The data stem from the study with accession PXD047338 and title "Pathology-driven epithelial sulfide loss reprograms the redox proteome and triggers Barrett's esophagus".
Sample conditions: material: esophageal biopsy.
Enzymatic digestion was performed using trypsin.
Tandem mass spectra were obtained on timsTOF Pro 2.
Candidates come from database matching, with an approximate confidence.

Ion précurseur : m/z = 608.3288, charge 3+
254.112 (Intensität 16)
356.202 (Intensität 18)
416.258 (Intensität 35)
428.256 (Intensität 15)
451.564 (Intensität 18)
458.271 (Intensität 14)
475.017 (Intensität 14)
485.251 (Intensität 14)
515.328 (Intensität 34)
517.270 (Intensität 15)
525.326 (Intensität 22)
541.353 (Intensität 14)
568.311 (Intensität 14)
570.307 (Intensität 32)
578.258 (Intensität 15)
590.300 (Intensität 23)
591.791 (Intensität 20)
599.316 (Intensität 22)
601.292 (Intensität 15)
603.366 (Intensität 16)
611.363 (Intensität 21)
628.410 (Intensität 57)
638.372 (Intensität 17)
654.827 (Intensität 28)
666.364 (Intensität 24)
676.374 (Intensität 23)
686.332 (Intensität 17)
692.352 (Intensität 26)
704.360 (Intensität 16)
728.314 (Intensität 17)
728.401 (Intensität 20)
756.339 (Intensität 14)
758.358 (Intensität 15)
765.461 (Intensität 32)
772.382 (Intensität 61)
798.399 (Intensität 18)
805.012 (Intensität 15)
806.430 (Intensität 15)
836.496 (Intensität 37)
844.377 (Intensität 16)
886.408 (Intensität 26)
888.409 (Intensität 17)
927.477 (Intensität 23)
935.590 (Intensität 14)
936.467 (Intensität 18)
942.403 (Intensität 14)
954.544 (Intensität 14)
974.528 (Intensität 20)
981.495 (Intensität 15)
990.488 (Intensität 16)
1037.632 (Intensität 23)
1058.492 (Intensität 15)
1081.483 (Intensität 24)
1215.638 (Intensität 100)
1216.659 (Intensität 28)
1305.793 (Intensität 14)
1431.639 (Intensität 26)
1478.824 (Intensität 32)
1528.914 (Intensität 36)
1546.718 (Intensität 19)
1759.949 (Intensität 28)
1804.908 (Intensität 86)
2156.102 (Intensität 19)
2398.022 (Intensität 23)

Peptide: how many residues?
A total of 17 residues.

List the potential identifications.
#1 NTEKENATVAHLVGALR - high, 99%

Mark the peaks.
416.258: y(4)+
515.328: y(5)+
628.410: y(6)+
765.461: y(7)+
836.496: y(8)+
935.590: y(9)+
611.363: y(12)++
1478.824: y(14)+
888.409: b(8)+
1058.492: b(10)+
654.827: b(12)++
704.360: b(13)++